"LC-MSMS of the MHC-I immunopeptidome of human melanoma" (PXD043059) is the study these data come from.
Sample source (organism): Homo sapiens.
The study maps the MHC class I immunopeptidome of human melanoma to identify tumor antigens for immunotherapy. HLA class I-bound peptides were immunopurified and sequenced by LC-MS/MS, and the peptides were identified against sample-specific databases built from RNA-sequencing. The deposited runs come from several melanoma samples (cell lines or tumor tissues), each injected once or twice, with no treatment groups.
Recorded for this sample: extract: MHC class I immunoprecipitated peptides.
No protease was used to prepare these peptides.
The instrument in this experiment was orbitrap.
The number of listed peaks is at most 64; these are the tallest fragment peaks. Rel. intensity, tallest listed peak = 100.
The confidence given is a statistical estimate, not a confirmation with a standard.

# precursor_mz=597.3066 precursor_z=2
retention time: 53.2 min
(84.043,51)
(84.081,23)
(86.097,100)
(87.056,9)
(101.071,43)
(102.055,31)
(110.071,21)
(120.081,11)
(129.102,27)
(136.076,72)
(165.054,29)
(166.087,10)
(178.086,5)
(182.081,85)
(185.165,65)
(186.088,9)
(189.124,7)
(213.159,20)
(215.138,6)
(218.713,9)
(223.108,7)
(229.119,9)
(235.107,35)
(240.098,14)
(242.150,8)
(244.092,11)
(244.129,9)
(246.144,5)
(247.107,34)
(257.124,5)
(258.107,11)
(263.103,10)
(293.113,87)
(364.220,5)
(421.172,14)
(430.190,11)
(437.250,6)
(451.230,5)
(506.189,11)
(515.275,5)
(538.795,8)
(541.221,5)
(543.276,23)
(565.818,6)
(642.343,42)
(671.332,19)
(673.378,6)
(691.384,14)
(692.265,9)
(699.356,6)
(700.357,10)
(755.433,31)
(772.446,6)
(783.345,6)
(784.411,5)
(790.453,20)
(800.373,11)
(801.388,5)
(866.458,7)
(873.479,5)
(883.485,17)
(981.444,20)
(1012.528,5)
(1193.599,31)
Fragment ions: y1 = 182.081, y8 = 981.444, b2 = 213.159, b6 = 642.343, b7 = 755.433, b8 = 883.485, b9 = 1012.528, y2-H2O = 293.113, y3-H2O = 421.172, b8-NH3 = 866.458, a2 = 185.165, precursor = 1193.599, internal LD = 229.119, internal QE-H2O = 240.098, internal IQ = 242.150, internal DK = 244.129, internal QE = 258.107, internal DKGE = 430.190, E-H2O immonium = 84.043, K-NH3 immonium = 84.081, L/I immonium = 86.097, Q immonium = 101.071, E immonium = 102.055, Y immonium = 136.076
Best match: VLDKGEIQEY [0.99]
Mods: none; Formula: C53H84N12O19; Theoretical neutral mass: 1192.5976 Da; Matched intensity: 64%; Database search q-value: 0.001; Species: Homo sapiens